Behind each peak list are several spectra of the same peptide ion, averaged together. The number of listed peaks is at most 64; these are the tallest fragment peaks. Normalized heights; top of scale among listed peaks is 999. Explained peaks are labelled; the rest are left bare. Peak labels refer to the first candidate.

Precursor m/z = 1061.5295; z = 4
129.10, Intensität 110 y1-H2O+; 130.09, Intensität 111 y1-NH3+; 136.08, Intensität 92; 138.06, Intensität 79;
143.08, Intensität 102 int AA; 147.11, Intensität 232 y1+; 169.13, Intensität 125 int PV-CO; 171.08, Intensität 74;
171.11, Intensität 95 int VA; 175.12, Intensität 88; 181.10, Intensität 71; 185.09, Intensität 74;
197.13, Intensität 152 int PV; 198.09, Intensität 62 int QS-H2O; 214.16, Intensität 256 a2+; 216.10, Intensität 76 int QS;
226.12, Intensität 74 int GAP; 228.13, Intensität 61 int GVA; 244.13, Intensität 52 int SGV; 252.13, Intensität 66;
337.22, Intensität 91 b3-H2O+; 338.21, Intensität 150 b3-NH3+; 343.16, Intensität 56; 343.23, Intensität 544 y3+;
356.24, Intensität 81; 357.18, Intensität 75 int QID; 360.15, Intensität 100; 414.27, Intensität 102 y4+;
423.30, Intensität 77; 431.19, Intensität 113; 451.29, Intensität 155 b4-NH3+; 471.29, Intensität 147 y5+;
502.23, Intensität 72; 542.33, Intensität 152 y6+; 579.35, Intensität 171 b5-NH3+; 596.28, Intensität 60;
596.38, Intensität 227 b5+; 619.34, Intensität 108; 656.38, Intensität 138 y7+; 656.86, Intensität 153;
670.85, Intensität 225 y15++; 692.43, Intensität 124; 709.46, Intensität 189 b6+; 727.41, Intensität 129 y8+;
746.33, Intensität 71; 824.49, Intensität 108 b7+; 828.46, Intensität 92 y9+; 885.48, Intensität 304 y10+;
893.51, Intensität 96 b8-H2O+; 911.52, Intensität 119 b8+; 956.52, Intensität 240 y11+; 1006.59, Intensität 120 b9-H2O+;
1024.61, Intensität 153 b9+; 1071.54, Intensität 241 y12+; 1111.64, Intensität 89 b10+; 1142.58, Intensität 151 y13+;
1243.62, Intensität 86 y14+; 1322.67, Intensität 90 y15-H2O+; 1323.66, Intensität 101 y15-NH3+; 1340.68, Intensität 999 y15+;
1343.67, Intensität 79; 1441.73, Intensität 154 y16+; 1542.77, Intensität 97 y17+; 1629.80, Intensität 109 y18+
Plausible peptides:
1. QILLQIDSLSSGGAAAQSTSGDQSGVAASTTPTADAGTANAGAPVK - 99%
Mods: none
Theoretical neutral mass: 4242.0888 Da
Bond coverage: 23 of 45
Residues the ladder does not order: Q1-Q5, S11-A28, P44-V45

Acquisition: This one is from Escherichia coli. The method of fragmentation was HCD.